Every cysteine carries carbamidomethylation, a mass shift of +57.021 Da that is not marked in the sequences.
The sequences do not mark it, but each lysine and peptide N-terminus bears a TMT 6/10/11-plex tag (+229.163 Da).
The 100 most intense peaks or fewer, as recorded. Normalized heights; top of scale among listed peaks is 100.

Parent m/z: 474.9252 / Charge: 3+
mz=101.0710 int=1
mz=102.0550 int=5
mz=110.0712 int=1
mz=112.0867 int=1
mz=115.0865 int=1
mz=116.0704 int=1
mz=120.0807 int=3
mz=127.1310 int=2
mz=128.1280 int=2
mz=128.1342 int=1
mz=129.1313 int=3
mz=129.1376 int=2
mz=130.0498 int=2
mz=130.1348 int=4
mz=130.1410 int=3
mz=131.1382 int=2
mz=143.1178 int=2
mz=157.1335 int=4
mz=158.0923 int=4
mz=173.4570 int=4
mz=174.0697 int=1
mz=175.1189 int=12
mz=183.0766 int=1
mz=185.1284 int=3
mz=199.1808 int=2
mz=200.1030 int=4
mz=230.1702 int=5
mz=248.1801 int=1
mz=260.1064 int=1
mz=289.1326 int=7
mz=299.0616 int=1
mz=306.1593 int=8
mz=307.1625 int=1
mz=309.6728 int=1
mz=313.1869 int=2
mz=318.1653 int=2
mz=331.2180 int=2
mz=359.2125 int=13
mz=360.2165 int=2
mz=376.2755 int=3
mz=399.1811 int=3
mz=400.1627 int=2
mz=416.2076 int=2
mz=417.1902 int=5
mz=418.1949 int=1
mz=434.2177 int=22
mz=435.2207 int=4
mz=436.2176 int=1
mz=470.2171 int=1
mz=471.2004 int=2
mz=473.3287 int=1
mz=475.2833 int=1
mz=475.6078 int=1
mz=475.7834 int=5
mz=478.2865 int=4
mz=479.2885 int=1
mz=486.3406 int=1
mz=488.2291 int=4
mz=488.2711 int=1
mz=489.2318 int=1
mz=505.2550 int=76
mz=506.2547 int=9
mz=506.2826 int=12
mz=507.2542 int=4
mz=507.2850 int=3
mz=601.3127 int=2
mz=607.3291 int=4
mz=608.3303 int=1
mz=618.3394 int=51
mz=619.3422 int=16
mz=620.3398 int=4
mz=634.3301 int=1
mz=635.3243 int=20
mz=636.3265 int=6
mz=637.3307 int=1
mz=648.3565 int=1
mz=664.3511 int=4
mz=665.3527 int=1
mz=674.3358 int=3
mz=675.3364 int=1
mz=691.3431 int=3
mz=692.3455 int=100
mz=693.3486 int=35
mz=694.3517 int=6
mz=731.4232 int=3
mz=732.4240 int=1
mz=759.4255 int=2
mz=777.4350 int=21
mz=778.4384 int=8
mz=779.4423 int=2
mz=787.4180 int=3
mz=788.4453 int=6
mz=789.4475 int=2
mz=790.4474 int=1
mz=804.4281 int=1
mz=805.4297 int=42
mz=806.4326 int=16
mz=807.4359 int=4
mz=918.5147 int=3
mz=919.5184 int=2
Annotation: y1 +R = 175.1189 | y2 +M = 306.1593 | y3 +Q = 434.2177 | y4 +A = 505.2550 | y5 +L = 618.3394 | y5++ = 309.6728 | y6 +L = 731.4232 | y7 +G = 788.4453 | b1 +E = 359.2125 | b2 +F = 506.2826 | b3 +E = 635.3243 | b4 +G = 692.3455 | b5 +L = 805.4297 | b6 +L = 918.5147 | y1-NH3 = 158.0923 | y2-NH3 = 289.1326 | y3-H2O = 416.2076 | y3-NH3 = 417.1902 | y4-NH3 = 488.2291 | y5-NH3 = 601.3127 | b2-H2O = 488.2711 | b4-H2O = 674.3358 | b5-H2O = 787.4180 | a1 = 331.2180 | a2 = 478.2865 | a3 = 607.3291 | a4 = 664.3511 | a5 = 777.4350 | LA-CO internal = 157.1335 | LA internal = 185.1284 | AQ internal = 200.1030 | QM internal = 260.1064 | LAQ internal = 313.1869 | immonium Q = 101.0710 | immonium E = 102.0550 | immonium R-NH3 = 112.0867 | immonium F = 120.0807 | whole tag = 230.1702 | reporter = 127.1310 | reporter = 128.1280 | reporter = 128.1342 | reporter = 129.1313 | reporter = 129.1376 | reporter = 130.1348 | reporter = 130.1410 | reporter = 131.1382 | y2 isotope = 307.1625 | b1 isotope = 360.2165 | y3-NH3 isotope = 418.1949 | y3 isotope = 435.2207 | a2 isotope = 479.2885 | y4-NH3 isotope = 489.2318 | y4 isotope = 506.2547 | y4 2nd isotope = 507.2542 | b2 isotope = 507.2850 | a3 isotope = 608.3303 | y5 isotope = 619.3422 | y5 2nd isotope = 620.3398 | b3 isotope = 636.3265 | b3 2nd isotope = 637.3307 | a4 isotope = 665.3527 | b4-H2O isotope = 675.3364 | b4 isotope = 693.3486 | b4 2nd isotope = 694.3517 | y6 isotope = 732.4240 | a5 isotope = 778.4384 | a5 2nd isotope = 779.4423 | y7 isotope = 789.4475 | y7 2nd isotope = 790.4474 | b5 isotope = 806.4326 | b5 2nd isotope = 807.4359 | b6 isotope = 919.5184
Match: EFEGLLAQMR (0.99)
Mods: only the fixed ones | Error: -0.1 ppm | Matched intensity: 93% | Backbone bonds with an ion: 9 of 9 | Source protein: LIM and calponin homology domains-containing protein 1 (LIMCH1, Q9UPQ0) | Species: Homo sapiens | Order taken from the database: none

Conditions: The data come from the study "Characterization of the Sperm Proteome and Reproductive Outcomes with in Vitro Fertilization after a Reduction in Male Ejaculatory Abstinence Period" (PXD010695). The sample was sourced from Homo sapiens. Conditions of this sample: material: sperm from semen; clinical group: normal. Enzyme used for proteolysis: trypsin. Mass spectrometer Orbitrap Fusion, fragmentation HCD.